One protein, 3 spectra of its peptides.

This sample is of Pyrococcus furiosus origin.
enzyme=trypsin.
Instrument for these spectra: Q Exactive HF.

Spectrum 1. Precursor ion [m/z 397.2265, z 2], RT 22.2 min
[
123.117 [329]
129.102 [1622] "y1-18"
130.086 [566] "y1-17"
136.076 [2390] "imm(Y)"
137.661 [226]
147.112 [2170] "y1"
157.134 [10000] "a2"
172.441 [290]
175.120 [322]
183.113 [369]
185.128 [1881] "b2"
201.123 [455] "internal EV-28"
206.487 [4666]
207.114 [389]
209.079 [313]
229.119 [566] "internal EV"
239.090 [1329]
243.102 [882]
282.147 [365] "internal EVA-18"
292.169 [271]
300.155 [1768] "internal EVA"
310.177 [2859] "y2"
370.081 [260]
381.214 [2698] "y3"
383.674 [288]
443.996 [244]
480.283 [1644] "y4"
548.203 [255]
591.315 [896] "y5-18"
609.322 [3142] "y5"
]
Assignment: ALEVAYK
Confidence: 0.99
Other contenders: n/a

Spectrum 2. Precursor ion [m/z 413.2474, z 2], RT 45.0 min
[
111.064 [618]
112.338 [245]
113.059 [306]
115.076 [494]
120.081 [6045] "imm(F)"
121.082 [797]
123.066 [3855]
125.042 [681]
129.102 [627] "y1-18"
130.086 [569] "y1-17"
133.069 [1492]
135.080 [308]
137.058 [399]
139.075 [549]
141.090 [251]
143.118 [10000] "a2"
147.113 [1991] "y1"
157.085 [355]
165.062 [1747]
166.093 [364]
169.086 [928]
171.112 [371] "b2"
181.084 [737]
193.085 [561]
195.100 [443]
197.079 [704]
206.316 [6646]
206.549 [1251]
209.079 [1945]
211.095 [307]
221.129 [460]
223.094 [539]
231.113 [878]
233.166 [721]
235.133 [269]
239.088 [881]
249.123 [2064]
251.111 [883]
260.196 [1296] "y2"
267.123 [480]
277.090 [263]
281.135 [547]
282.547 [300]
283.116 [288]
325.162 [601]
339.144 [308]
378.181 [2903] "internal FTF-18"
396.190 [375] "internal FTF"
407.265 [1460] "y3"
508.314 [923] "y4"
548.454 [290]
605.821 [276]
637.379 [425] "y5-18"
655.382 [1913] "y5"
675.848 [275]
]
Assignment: GLFTFLK
Confidence: 0.99
Other contenders: n/a

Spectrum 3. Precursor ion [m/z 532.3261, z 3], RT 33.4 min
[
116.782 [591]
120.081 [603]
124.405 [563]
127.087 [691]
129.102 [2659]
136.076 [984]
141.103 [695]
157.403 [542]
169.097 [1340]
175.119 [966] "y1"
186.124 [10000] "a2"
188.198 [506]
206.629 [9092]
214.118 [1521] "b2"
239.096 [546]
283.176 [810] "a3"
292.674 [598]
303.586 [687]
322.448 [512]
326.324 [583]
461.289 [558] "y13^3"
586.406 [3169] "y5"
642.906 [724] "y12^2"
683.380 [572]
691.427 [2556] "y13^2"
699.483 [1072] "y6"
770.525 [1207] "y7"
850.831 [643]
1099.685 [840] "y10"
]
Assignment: NVPGKDTLAIGLLKR
Confidence: 0.99
Other contenders: n/a

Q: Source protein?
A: CRISPR system Cmr subunit Cmr2 (cmr2, Q8U1S6).

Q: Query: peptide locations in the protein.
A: ALEVAYK (684-690), NVPGKDTLAIGLLKR (740-754), GLFTFLK (856-862).

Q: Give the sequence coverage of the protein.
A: That is 29 of 871 residues, so 3%.